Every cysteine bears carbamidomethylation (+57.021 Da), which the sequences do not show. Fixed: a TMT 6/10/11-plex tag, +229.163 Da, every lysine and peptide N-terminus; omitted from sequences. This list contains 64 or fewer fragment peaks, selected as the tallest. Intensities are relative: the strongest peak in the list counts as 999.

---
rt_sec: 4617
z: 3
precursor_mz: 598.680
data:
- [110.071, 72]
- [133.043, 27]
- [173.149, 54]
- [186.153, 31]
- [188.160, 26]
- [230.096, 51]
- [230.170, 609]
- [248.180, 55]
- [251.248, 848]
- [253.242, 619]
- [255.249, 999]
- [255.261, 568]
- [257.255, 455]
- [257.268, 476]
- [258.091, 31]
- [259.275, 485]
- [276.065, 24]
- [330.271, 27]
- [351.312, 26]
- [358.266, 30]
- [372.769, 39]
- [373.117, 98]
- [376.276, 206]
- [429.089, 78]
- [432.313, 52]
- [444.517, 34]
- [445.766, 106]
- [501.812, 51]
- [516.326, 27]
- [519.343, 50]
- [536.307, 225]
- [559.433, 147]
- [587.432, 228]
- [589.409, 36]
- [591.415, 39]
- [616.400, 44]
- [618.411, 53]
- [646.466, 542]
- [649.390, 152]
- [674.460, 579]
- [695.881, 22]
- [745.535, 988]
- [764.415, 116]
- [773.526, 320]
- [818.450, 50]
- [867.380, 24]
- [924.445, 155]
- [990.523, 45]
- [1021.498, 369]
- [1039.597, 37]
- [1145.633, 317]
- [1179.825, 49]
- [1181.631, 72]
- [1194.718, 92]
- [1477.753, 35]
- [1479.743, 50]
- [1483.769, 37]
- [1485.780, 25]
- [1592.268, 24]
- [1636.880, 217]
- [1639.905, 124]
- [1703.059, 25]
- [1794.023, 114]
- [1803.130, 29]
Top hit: KSVPCDLCK (0.99)
PTMs: only the fixed ones | Chemical formula: C69[13C]12H139N16[15N]3O21S2 | Theoretical neutral mass: 1793.0148 Da | From protein: Prosaposin (A0A3Q2CDA2) | Protein positions: 57-65 | Taxon: Cyprinodon variegatus | Precursor neutral mass: 1793.018 Da | Peptide ends: one end was not made by the enzyme | Order not shown by the fragments: none
Fragment assignments: 376.276 y1 | 536.307 y2 | 649.390 y3 | 764.415 y4 | 924.445 y5 | 1021.498 y6 | 587.432 b1 | 674.460 b2 | 773.526 b3 | 1145.633 b6 | 358.266 y1-18 | 559.433 a1 | 646.466 a2 | 745.535 a3 | 1794.023 parent | 373.117 internal PCD | 133.043 imm. C(cam) | 230.170 tag ion

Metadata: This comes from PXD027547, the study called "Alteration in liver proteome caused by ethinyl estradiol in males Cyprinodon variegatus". Sampled organism(s): Cyprinodon variegatus. Sample conditions: run type: fraction series; material: liver; sex: male; TMT mix: 5 ethinyl estradiol 100 ng/L pools and 5 solvent control (DMSO) pools; time: 7 days exposure. Proteins were subjected to digestion with trypsin. Tandem mass spectra were obtained on LTQ Orbitrap Elite.